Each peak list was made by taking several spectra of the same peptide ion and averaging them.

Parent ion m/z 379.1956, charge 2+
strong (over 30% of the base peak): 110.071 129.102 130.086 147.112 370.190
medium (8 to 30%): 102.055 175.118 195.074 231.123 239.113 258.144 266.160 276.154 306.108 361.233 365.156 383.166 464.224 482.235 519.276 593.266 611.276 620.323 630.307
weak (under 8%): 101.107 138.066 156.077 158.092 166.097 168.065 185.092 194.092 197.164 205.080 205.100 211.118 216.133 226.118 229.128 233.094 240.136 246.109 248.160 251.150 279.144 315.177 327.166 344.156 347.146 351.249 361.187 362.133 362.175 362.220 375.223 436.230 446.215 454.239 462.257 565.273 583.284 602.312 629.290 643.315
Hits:
1) HTGSVEK [99%]
Modified residues: none
Calculated monoisotopic mass: 756.3766 Da
Matched intensity: 67%
From protein: Glyoxylate carboligase (gcl, P0AEP7)
Organism: Escherichia coli
What each peak is: 147.112 (y1+), 276.154 (y2+), 375.223 (y3+), 462.257 (y4+), 519.276 (y5+), 620.323 (y6+), 239.113 (b2+), 383.166 (b4+), 482.235 (b5+), 611.276 (b6+), 129.102 (y1-H2O+), 130.086 (y1-NH3+), 258.144 (y2-H2O+), 602.312 (y6-H2O+), 365.156 (b4-H2O+), 464.224 (b5-H2O+), 593.266 (b6-H2O+), 211.118 (a2+), 454.239 (a5+), 583.284 (a6+), 370.190 (precursor-H2O++), 246.109 (TGS internal), 101.107 (K immonium), 102.055 (E immonium), 110.071 (H immonium)

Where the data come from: Source species: Escherichia coli. The peptide ions were fragmented by HCD.